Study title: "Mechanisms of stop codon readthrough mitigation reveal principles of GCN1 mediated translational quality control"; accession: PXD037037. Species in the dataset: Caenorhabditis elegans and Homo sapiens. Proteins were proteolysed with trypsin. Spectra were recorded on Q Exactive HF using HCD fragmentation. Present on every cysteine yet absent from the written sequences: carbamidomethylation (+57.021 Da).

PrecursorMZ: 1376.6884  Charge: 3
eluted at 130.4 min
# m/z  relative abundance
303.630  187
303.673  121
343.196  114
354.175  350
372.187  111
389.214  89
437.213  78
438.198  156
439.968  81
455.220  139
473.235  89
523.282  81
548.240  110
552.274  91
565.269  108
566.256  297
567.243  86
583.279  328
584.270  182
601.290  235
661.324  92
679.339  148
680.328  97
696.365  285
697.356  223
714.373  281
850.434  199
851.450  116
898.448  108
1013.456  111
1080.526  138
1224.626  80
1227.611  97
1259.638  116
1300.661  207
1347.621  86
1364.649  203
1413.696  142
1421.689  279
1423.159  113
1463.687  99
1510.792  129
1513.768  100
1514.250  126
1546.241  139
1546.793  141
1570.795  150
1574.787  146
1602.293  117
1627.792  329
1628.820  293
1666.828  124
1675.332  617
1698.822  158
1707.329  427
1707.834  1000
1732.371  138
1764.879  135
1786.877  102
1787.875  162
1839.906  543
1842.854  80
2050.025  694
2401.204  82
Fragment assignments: 389.21 [y3] | 552.27 [y4] | 850.43 [y7] | 1080.53 [y9] | 1413.70 [y12] | 2050.03 [y18] | 2401.20 [y21] | 1421.69 [y25²⁺] | 1602.29 [y28²⁺] | 1707.33 [y30²⁺] | 372.19 [b4] | 473.24 [b5] | 601.29 [b6] | 714.37 [b7] | 1839.91 [b17] | 1574.79 [b29²⁺] | 1364.65 [y24-NH3²⁺] | 1675.33 [y30-CH4SO²⁺] | 1698.82 [y30-NH3²⁺] | 354.18 [b4-H2O] | 455.22 [b5-H2O] | 583.28 [b6-H2O] | 584.27 [b6-NH3] | 696.37 [b7-H2O] | 697.36 [b7-NH3] | 343.20 [ITQ internal] | 1707.83 [y30²⁺ 13C]
Rank 1: NGSITQIPILTM[Oxidation]PNDDITHPIPDLTGYITEGQIYVDR selected as M+1
Confidence: 0.90
Not ruled out: n/a
Modified residues: oxidation on M12; Chemical formula: C182H288N46O61S; Calculated mass: 4126.0569 Da; Share of listed intensity explained: 60%; Backbone bonds with an ion: 15 of 36